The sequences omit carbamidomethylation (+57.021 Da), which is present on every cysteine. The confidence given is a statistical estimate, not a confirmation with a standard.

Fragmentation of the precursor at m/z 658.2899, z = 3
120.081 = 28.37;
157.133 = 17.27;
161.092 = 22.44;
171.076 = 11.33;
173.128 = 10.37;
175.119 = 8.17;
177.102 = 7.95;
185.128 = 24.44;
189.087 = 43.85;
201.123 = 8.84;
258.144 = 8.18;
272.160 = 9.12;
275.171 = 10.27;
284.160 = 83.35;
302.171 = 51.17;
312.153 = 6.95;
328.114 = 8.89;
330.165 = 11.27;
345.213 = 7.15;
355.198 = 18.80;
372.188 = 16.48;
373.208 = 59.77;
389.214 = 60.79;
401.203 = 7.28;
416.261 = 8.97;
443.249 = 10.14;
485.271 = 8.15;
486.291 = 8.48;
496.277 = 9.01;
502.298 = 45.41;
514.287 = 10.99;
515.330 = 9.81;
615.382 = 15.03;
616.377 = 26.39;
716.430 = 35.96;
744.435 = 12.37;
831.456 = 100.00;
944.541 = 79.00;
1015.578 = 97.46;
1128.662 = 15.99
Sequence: GFTCECPDDFQTVQLR
Match confidence: 90%
Lower-ranked matches: none in contention
Calculated mass: 1971.8455 Da
Precursor mass error: +1.2 ppm
Matched intensity: 10%
From protein: Low-density lipoprotein receptor-related protein 2 (Lrp2, A2ARV4)
Protein's organism: Mus musculus
Precursor neutral mass: 1971.848 Da
Order taken from the database: G1-F10, Q14-L15
Fragment annotation: Imm-F at 120.081; y5 at 616.377; y6 at 744.435; y4 at 515.330; y3 at 416.261; y1 at 175.119; a2 at 177.102

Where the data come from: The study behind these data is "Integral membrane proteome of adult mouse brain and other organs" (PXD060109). The sample was taken from Mus musculus. Sample details: genotype: wild type; material: kidney; extract: integral membrane fraction (carbonate-extracted); time: adult. Protease: trypsin.